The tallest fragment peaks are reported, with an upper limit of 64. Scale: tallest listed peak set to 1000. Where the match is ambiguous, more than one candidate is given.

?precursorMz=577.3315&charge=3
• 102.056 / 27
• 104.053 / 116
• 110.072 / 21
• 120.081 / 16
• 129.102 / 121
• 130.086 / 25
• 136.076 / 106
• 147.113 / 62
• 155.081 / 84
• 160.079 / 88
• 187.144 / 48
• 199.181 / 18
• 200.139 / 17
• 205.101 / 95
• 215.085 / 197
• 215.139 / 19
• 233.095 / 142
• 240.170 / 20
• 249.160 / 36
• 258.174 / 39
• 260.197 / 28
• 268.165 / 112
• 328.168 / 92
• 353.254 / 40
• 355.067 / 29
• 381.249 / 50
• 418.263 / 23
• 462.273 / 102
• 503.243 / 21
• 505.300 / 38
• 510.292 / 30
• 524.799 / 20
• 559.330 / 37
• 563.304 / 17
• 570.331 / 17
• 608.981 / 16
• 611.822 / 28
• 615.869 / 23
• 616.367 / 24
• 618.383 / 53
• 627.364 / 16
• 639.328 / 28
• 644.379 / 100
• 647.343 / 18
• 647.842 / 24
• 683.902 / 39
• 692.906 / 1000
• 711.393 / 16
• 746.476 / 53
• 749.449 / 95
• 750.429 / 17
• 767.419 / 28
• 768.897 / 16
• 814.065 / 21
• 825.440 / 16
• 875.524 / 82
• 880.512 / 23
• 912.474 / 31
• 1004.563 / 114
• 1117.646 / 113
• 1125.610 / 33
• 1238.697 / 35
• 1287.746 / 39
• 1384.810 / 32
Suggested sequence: MTIPGILEEKLSSALK
P(correct): 99%
Mods: none
Chemical formula: C77H136N18O24S
Calculated mass: 1728.9696 Da
Matched intensity: 79%
Backbone bonds with an ion: 13 of 15
From protein: Arginine--tRNA ligase (argS, B2UPU8)
Position in protein: 1-16
Organism: Akkermansia muciniphila
Residues whose order the peaks leave open: M1-T2, S13-A14
Matched peaks: 102.056 -> immonium E, 104.053 -> immonium M, 129.102 -> y1-H2O, 130.086 -> y1-NH3, 147.113 -> y1, 155.081 -> internal-PG, 187.144 -> internal-TI-CO, 205.101 -> a2, 215.085 -> b2-H2O, 215.139 -> internal-TI, 233.095 -> b2, 260.197 -> y2, 268.165 -> internal-IPG, 328.168 -> b3-H2O, 381.249 -> internal-IPGI, 418.263 -> y4, 462.273 -> y13(3+), 505.300 -> y5, 510.292 -> internal-PGILE, 559.330 -> y10(2+), 615.869 -> y11(2+), 616.367 -> y11(2+) 13C, 618.383 -> y6, 644.379 -> y12(2+), 683.902 -> y13-H2O(2+), 692.906 -> y13(2+), 746.476 -> y7, 749.449 -> y14(2+), 875.524 -> y8, 1004.563 -> y9, 1117.646 -> y10, 1287.746 -> y12, 1384.810 -> y13

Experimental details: The analysed material came from Akkermansia muciniphila ATCC BAA-835. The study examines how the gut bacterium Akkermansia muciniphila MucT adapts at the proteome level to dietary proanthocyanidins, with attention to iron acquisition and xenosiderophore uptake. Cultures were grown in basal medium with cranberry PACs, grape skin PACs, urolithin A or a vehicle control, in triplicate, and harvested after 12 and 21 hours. Conditions of this sample: strain: MucT (ATCC BAA-835); material: cells; medium: basal medium; treatment: vehicle control; time: 21 h. Cleaved with trypsin. MS/MS on Orbitrap Exploris 480, fragmentation by HCD.